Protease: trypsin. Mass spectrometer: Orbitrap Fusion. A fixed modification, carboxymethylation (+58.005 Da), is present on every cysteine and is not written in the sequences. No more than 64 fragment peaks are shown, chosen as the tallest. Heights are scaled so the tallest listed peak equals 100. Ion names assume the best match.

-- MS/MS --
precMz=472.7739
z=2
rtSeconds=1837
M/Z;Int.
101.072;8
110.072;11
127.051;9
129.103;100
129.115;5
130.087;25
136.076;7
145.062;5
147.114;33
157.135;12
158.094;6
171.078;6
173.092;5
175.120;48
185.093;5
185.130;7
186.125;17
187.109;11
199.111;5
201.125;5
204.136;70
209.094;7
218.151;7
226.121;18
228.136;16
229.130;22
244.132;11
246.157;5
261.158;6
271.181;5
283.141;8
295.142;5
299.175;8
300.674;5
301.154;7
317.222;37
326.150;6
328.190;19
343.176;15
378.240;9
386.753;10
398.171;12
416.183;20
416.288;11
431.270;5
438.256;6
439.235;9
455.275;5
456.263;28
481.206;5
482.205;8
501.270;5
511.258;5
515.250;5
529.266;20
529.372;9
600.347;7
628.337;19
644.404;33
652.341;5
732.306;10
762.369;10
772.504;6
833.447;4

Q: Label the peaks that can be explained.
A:
  147.114 y1 +K
  204.136 y2 +G
  317.222 y3 +I
  416.288 y4 +V
  529.372 y5 +I
  644.404 y6 +D
  772.504 y7 +K
  386.753 y7(2+)
  301.154 b3 +GDK
  416.183 b4 +D
  529.266 b5 +I
  628.337 b6 +V
  129.103 y1-H2O
  130.087 y1-NH3
  186.125 y2-H2O
  187.109 y2-NH3
  378.240 y7-NH3(2+)
  283.141 b3-H2O
  398.171 b4-H2O
  511.258 b5-H2O
  145.062 a2
  501.270 a5
  328.190 DIV internal

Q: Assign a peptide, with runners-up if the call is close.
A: GDKDIVIGK
Est. probability: 99%
Lower-ranked matches: -

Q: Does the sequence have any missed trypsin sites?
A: 1, located after K3.